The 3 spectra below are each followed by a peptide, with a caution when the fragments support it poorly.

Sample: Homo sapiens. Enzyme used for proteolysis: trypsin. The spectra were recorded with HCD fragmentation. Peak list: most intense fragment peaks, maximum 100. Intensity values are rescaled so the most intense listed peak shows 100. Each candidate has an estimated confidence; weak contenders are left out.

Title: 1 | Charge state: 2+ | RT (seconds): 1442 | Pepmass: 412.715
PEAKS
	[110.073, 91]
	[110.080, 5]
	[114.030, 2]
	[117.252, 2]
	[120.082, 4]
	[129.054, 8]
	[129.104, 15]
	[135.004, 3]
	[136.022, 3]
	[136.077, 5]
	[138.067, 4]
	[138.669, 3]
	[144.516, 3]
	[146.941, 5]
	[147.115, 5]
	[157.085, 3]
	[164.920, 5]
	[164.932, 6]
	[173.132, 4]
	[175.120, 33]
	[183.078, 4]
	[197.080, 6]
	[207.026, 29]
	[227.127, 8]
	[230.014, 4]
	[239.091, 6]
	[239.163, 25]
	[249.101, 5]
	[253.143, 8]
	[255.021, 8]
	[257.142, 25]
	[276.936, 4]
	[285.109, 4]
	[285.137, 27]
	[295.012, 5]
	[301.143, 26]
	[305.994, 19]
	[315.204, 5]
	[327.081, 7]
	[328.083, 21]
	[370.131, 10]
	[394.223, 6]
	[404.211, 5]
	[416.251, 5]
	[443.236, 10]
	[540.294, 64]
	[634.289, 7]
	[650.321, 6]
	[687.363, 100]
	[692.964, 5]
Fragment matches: y1 175.120; y4 540.294; y5 687.363; b2 285.137; y3-NH3 394.223; a2 257.142; immonium H 110.073; immonium F 120.082
Matches:
1. HFEHVR (25%)
2. something unlisted (75%)

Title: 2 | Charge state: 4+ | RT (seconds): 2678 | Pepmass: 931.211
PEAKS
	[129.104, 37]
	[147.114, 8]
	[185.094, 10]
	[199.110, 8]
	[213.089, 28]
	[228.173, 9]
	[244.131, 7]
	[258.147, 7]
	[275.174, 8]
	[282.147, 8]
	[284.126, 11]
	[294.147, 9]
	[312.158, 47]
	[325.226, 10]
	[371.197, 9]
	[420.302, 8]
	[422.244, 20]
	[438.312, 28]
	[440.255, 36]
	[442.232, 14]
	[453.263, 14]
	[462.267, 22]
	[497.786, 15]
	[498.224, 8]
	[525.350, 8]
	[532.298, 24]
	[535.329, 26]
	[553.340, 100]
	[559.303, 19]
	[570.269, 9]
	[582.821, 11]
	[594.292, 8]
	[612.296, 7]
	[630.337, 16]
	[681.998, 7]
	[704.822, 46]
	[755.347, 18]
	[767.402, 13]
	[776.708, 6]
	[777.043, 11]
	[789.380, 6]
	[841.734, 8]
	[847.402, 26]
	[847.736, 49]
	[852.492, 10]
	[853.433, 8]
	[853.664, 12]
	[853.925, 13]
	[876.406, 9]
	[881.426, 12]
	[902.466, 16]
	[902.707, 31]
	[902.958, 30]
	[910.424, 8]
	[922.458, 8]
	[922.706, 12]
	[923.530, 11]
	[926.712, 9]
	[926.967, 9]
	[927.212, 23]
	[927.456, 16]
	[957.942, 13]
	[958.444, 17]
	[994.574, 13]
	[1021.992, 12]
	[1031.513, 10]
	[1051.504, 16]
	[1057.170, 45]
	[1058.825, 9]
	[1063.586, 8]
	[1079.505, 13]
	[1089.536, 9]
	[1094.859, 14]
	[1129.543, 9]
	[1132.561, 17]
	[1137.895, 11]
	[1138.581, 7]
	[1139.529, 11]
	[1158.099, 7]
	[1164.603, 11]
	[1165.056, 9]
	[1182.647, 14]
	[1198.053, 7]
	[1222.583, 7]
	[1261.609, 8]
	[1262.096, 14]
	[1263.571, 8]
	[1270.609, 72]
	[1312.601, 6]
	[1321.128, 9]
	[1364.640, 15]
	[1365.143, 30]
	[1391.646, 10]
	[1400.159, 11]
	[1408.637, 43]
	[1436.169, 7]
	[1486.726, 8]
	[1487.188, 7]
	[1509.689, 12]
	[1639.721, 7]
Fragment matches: y1 147.114; y2 275.174; y3 422.244; y4 559.303; y5 630.337; y6 767.402; y9 1139.529; y9 2+ 570.269; y12 1408.637; y12 2+ 704.822; y13 1509.689; y13 2+ 755.347; y15 2+ 876.406; y16 2+ 957.942; y17 2+ 1021.992; y18 2+ 1079.505; y20 3+ 776.708; y22 2+ 1270.609; y22 3+ 847.402; y23 2+ 1321.128; y24 2+ 1364.640; y25 2+ 1400.159; y29 3+ 1057.170; y30 3+ 1094.859; b2 213.089; b3 312.158; b4 440.255; b5 553.340; b8 852.492; b9 923.530; b9 2+ 462.267; b10 994.574; b10 2+ 497.786; b12 1182.647; b29 3+ 1031.513; y1-H2O 129.104; y2-NH3 258.147; y22-NH3 2+ 1262.096; y23-NH3 2+ 1312.601; y25-NH3 2+ 1391.646; b3-H2O 294.147; b5-H2O 535.329; b9-H2O 2+ 453.263; b11-H2O 1063.586; b11-H2O 2+ 532.298; b12-H2O 2+ 582.821; a2 185.094; p-H2O 4+ 926.712; internal PT 199.110; internal VK 228.173; internal DK 244.131; internal PDA 284.126; internal PVK 325.226; internal PTTA 371.197; internal PVKL 438.312; internal PTTAA 442.232; internal PDAVD 498.224; y20 3+ 13C 777.043; y22 3+ 13C 847.736; p-H2O 4+ 13C 926.967; p-H2O 4+ 13C2 927.212; p-H2O 4+ 13C3 927.456; y16 2+ 13C 958.444; y24 2+ 13C 1365.143
Matches:
1. DPVKLPTTAASTPDAVDKYLETPGDENEHAHFQK (99%)
Modifications: none; Chemical formula: C163H249N43O57; Matched intensity: 77%

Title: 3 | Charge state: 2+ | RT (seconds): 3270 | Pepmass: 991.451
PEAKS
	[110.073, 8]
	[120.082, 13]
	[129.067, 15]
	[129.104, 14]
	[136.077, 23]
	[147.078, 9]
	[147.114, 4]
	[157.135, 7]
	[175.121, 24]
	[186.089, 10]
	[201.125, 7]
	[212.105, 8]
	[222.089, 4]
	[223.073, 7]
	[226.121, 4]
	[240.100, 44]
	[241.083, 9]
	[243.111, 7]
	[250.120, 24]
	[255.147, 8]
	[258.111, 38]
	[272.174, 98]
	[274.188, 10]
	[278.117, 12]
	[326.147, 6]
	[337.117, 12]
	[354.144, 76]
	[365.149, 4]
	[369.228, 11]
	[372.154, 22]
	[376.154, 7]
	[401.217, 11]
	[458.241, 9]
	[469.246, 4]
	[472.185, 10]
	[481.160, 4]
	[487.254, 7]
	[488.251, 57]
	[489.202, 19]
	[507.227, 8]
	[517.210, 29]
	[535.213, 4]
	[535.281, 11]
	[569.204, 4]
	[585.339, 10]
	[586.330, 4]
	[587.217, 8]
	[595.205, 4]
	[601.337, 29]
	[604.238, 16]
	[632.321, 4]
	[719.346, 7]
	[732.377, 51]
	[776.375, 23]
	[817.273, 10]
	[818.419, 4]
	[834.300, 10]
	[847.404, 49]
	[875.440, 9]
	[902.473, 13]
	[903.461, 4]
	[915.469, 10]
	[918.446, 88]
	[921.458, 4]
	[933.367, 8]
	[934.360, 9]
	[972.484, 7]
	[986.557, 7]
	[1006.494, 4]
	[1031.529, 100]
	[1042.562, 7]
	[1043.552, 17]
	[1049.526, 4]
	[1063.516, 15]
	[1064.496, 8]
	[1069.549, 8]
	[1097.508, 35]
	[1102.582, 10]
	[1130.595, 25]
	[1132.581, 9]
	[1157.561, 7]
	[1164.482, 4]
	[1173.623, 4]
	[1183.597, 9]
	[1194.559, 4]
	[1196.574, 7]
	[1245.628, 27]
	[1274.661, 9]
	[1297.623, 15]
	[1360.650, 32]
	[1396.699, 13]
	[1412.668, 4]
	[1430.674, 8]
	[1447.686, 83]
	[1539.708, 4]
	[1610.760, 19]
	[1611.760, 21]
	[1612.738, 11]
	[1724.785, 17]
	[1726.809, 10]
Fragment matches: y1 175.121; y2 272.174; y3 401.217; y4 488.251; y5 601.337; y6 732.377; y7 847.404; y8 918.446; y9 1031.529; y10 1130.595; y11 1245.628; y12 1360.650; y13 1447.686; y14 1610.760; y15 1724.785; b2 258.111; b3 372.154; b4 535.213; y2-NH3 255.147; y13-NH3 1430.674; b2-H2O 240.100; b2-NH3 241.083; b3-H2O 354.144; b4-H2O 517.210; b5-H2O 604.238; b7-H2O 834.300; b8-H2O 933.367; b8-NH3 934.360; a4 507.227; internal IS 201.125; internal QN 243.111; internal NY-CO 250.120; internal NY 278.117; internal NYS 365.149; internal YSDD 481.160; immonium Y 136.077; y14 13C 1611.760
Matches:
1. EQNYSDDVLAN[+0.9840]MISEPR (99%)
Modifications: deamidation on N11; Chemical formula: C82H128N22O33S; Matched intensity: 66%